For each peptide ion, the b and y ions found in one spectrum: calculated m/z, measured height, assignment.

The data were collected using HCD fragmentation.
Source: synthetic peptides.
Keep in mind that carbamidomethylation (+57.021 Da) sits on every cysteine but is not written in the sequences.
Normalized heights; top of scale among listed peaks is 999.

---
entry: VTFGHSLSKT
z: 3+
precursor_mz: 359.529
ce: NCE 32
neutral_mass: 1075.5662
mass: [120.066, 168.100, 201.123, 248.160, 335.193, 336.687, 365.198, 415.214, 438.732, 448.277, 489.256, 535.309, 542.272, 629.304, 672.367, 729.389, 876.457]
i: [999, 49, 419, 436, 359, 296, 285, 345, 313, 181, 74, 662, 242, 277, 158, 596, 45]
annotation: ["y1", "y3++", "b2", "y2", "y3", "y6++", "y7++", "b8++", "y8++", "y4", "y9++", "y5", "b5", "b6", "y6", "y7", "y8"]

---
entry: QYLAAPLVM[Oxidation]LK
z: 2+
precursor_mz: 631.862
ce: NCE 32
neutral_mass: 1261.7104
mass: [147.113, 260.197, 292.129, 358.722, 394.241, 405.213, 407.232, 476.250, 506.301, 547.287, 619.385, 716.438, 787.475, 858.512, 971.596, 1134.659]
i: [71, 70, 345, 190, 36, 262, 226, 47, 134, 19, 57, 999, 363, 398, 288, 25]
annotation: ["y1", "y2", "b2", "y6++", "y7++", "b3", "y3", "b4", "y4", "b5", "y5", "y6", "y7", "y8", "y9", "y10"]

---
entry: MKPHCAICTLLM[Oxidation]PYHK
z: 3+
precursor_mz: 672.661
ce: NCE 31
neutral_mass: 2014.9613
mass: [147.113, 260.143, 284.172, 346.165, 363.165, 402.707, 419.707, 447.235, 499.722, 544.288, 550.246, 589.788, 606.788, 663.330, 691.323, 725.322, 761.864, 804.407, 838.406, 878.920, 917.491, 1018.539, 1099.484, 1178.570]
i: [165, 154, 341, 106, 51, 41, 165, 40, 126, 999, 165, 31, 152, 44, 406, 188, 39, 643, 231, 268, 227, 201, 115, 124]
annotation: ["y1", "b2", "y2", "y5++", "b6++", "y6++", "b7++", "y3", "b8++", "y4", "b9++", "y9++", "b10++", "b11++", "y5", "b6", "y12++", "y6", "b7", "y14++", "y7", "y8", "b9", "y9"]

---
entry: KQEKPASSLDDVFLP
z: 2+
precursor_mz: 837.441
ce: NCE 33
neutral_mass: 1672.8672
mass: [116.071, 229.155, 386.203, 485.272, 514.298, 542.785, 600.299, 649.833, 709.364, 723.367, 779.909, 1199.590, 1298.659]
i: [636, 264, 136, 72, 185, 135, 999, 384, 122, 331, 205, 137, 170]
annotation: ["y1", "y2", "b3", "b9++", "b4", "b10++", "b11++", "b12++", "y13++", "b13++", "b14++", "b11", "b12"]

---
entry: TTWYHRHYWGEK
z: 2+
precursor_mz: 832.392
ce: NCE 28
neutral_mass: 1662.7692
mass: [147.113, 333.177, 519.256, 573.267, 638.305, 666.307, 682.320, 694.818, 731.344, 759.339, 781.868, 819.378, 845.405, 975.480, 1112.538, 1145.528, 1275.602, 1331.607]
i: [108, 350, 394, 124, 202, 189, 244, 250, 666, 999, 130, 154, 183, 227, 342, 344, 158, 299]
annotation: ["y1", "y3", "y4", "b8++", "y9++", "b9++", "y5", "b10++", "y10++", "b11++", "y11++", "y6", "b6", "y7", "y8", "b8", "y9", "b9"]

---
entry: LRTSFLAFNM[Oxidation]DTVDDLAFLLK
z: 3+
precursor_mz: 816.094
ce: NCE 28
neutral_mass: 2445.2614
mass: [147.113, 260.197, 373.281, 520.349, 599.308, 605.341, 698.855, 707.345, 718.425, 755.877, 789.462, 819.497, 829.411, 934.524, 936.530, 1033.593, 1050.573, 1134.641, 1249.667]
i: [105, 216, 141, 281, 241, 203, 305, 167, 496, 195, 999, 155, 119, 873, 591, 532, 214, 292, 380]
annotation: ["y1", "y2", "y3", "y4", "b10++", "b5", "y12++", "b12++", "b6", "y13++", "b7", "y7", "y14++", "y8", "b8", "y9", "b9", "y10", "y11"]